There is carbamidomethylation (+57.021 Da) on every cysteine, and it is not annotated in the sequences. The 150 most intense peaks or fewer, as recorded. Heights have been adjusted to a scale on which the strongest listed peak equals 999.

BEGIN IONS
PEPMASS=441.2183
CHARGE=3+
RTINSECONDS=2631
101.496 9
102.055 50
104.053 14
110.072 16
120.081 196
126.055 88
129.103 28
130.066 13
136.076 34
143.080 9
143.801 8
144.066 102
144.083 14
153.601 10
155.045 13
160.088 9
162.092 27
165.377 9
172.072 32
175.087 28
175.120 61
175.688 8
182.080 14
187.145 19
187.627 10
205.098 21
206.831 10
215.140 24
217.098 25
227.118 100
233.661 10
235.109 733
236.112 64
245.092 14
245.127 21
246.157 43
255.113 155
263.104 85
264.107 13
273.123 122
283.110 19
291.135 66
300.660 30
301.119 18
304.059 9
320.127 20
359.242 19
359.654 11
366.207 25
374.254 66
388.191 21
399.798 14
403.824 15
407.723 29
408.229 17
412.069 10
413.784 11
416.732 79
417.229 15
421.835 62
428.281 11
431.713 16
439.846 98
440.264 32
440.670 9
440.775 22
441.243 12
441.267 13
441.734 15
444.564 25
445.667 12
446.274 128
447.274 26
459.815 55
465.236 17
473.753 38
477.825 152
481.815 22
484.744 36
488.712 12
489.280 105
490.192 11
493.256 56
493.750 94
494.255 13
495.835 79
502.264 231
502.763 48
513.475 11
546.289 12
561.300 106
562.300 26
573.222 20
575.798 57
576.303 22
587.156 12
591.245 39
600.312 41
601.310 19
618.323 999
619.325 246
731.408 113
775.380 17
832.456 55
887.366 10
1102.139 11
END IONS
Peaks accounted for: y5 618.323; y5 13C 619.325; y9^2 502.264; F immonium 120.081; y6 731.408; y4 489.280; a1 144.066; y9-NH3^2 493.750; y7^2 416.732; y3 374.254; a2 291.135; y1 175.120; y10^2 575.798; y9-H2O^2 493.256; y7 832.456; E immonium 102.055; y9^2 13C 502.763; y2 246.157; y5-H2O 600.312; b5 591.245; y8^2 473.753; int. GN 172.072; y5-H2O^2 300.660; y7-H2O^2 407.723; y6^2 366.207; int. TL 215.140; y10^2 13C 576.303; int. FG 205.098; y5-H2O 13C 601.310; int. TL-CO 187.145; b2-H2O 301.119; y8-NH3^2 465.236; y9-NH3^2 13C 494.255; b4 490.192
Candidates:
- [Acetyl]-EFGNTLEDKAR (confidence 0.99)
Error: +1.6 ppm
Backbone bonds with an ion: 10 of 10
Protein: Apolipoprotein C-I (APOC1, P02654)
Protein positions: 39-49
Observed mass: 1320.633 Da

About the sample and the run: Sample origin: Homo sapiens. Proteins were proteolysed with trypsin. Method used for fragmentation: HCD.